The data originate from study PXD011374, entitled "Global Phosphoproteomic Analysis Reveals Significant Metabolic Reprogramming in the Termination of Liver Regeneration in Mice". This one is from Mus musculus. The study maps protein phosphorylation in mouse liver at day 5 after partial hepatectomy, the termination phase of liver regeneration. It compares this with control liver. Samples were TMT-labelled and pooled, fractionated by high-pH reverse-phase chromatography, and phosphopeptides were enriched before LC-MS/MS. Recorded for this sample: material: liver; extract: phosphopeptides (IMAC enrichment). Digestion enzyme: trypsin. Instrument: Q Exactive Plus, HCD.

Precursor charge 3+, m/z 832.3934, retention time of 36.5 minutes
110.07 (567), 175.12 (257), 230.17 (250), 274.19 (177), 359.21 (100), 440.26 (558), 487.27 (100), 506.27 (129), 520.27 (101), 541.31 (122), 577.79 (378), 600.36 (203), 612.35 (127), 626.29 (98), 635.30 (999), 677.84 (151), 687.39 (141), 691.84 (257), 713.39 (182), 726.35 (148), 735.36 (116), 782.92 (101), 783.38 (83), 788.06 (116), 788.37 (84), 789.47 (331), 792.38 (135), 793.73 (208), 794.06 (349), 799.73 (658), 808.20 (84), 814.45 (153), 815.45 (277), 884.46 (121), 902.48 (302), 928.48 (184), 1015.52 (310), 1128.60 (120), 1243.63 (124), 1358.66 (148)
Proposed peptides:
1) [TMT6plex]-EAGLSQSHDDLSNTTATPS[Phospho]VR [98%]
Molecular formula: C96[13C]4H165N29[15N]O42P | Monoisotopic mass: 2494.1540 Da | Mass error: +1.8 ppm | Matched intensity: 81% | Cleavages seen: 14 of 20 | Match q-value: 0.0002 | Measured neutral mass: 2494.158 Da | Residues the ladder does not order: A2-G3, T14-S19
Annotated peaks: [(175.12, "y1"), (274.19, "y2"), (359.21, "b1"), (487.27, "b3"), (600.36, "b4"), (687.39, "b5"), (815.45, "b6"), (902.48, "b7"), (520.27, "b8++"), (577.79, "b9++"), (635.30, "b10++"), (691.84, "b11++"), (735.36, "b12++"), (792.38, "b13++"), (440.26, "y4-H3PO4"), (541.31, "y5-H3PO4"), (612.35, "y6-H3PO4"), (713.39, "y7-H3PO4"), (814.45, "y8-H3PO4"), (928.48, "y9-H3PO4"), (1015.52, "y10-H3PO4"), (1128.60, "y11-H3PO4"), (1243.63, "y12-H3PO4"), (1358.66, "y13-H3PO4"), (626.29, "b10-H2O++"), (726.35, "b12-H2O++"), (799.73, "precursor-H3PO4+++"), (110.07, "imm. H"), (230.17, "cleaved tag")]